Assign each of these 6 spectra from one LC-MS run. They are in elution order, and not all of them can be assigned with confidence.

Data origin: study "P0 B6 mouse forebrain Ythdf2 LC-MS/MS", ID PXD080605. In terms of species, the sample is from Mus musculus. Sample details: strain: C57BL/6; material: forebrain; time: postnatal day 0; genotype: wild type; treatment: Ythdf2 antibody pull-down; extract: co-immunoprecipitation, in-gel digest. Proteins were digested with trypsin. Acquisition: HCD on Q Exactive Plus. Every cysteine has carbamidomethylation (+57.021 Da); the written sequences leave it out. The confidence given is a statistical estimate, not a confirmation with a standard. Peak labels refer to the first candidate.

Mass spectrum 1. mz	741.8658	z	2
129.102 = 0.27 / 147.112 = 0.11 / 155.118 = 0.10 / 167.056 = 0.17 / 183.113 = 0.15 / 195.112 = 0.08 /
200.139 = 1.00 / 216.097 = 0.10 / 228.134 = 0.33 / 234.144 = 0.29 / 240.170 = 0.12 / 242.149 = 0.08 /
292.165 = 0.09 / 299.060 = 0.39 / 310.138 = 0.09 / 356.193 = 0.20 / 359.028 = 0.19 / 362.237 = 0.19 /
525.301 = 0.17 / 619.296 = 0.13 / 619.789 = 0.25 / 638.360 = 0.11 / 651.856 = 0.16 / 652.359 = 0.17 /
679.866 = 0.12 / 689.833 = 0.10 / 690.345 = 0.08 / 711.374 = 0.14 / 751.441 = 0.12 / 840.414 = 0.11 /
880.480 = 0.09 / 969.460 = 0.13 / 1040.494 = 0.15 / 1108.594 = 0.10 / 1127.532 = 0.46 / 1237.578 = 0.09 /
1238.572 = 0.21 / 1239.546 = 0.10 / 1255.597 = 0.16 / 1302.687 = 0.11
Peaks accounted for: {"y1-H2O": 129.102, "y1": 147.112, "a2": 200.139, "internal-QS": 216.097, "b2": 228.134, "y2": 234.144, "internal-LQ": 242.149, "internal-YK": 292.165, "b3": 356.193, "y3": 362.237, "y4": 525.301, "y10-H2O^2": 619.296, "y10-NH3^2": 619.789, "y5": 711.374, "y6": 840.414, "y7": 969.460, "y8": 1040.494, "y9": 1127.532, "y10-H2O": 1237.578, "y10-NH3": 1238.572, "y10": 1255.597}
Top hit: NLQSAEEWYKSK
Chance of being right: 99%
Modifications: none | Cleavages seen: 10 of 11 | Order taken from the database: N1-L2

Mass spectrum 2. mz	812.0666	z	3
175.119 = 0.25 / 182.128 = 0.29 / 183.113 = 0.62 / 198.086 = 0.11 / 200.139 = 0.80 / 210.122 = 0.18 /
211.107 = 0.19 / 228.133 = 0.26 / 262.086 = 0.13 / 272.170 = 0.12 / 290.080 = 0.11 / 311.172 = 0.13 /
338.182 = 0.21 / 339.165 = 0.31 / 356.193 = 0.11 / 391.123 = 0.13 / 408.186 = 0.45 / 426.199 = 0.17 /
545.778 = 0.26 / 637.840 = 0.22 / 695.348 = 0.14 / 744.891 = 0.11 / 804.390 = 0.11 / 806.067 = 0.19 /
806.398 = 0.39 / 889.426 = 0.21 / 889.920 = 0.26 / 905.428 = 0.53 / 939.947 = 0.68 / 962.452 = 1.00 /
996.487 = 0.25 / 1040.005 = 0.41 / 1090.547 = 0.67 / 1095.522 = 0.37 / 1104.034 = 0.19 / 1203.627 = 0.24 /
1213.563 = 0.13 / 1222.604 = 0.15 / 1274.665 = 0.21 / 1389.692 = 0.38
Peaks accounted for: -
Top hit: unknown

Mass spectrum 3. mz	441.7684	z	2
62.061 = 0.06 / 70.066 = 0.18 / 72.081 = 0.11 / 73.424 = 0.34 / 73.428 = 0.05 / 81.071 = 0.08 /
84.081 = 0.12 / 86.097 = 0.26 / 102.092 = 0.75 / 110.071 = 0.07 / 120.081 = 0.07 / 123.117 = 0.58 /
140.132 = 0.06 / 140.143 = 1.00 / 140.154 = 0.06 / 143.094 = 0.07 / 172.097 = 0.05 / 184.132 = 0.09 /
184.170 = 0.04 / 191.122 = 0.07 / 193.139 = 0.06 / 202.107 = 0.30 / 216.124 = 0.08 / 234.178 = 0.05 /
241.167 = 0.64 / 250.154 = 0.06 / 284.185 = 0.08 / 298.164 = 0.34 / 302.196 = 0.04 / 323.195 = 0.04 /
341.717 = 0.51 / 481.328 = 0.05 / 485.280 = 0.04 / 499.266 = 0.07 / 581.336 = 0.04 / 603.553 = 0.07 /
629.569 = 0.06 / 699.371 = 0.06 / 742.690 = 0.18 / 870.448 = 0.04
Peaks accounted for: -
Top hit: not identified

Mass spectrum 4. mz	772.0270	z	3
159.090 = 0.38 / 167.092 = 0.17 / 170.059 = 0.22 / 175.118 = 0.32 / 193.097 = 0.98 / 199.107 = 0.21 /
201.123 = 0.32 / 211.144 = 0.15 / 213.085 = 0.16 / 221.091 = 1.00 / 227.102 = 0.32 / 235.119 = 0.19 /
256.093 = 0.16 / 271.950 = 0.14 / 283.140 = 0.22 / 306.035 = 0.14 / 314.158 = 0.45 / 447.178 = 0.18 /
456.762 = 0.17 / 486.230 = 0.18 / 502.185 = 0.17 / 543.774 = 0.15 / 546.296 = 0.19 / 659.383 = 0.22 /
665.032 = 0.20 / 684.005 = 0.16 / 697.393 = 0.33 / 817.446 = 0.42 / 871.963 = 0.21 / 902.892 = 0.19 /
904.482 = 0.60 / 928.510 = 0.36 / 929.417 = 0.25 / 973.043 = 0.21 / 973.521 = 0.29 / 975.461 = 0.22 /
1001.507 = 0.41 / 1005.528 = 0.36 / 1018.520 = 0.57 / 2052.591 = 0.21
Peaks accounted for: -
Top hit: none found

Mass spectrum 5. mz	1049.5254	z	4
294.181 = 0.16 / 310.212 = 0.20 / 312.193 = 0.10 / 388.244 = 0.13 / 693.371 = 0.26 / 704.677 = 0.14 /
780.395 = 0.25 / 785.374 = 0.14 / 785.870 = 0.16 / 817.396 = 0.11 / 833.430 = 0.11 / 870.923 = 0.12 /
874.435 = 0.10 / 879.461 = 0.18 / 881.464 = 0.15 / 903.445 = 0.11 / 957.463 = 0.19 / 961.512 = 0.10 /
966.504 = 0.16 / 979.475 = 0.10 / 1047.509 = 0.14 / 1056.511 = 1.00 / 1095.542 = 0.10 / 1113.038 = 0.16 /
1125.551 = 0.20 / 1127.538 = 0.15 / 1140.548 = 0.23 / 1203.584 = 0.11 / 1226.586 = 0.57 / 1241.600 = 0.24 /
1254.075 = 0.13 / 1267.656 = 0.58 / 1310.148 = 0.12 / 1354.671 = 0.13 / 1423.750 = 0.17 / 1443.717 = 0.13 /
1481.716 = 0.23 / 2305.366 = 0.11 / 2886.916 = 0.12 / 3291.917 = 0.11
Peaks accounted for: {"internal-PTL-H2O": 294.181, "internal-LPV": 310.212, "internal-PTL": 312.193, "y3": 388.244, "y19^3": 704.677, "y13^2": 785.374, "y13^2 13C": 785.870, "b8": 817.396, "y17^2": 957.463, "y19-H2O^2": 1047.509, "y19^2": 1056.511, "y20^2": 1113.038, "y23^2": 1267.656}
Top hit: GGSLQTCIFEEQPTLPVLLPTSSGLPPGWEEKQDDRGR
Chance of being right: 60%

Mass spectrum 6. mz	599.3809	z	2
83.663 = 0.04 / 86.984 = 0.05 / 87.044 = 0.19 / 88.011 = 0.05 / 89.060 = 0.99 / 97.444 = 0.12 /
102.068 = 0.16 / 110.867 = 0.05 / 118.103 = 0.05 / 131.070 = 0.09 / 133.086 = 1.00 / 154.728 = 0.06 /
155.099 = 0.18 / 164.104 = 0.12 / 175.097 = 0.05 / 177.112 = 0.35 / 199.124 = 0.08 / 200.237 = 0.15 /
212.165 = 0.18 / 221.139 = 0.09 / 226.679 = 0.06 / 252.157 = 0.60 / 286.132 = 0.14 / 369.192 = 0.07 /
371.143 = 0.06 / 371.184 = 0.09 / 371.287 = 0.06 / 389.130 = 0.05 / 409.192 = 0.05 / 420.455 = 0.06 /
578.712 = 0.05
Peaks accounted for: -
Top hit: none found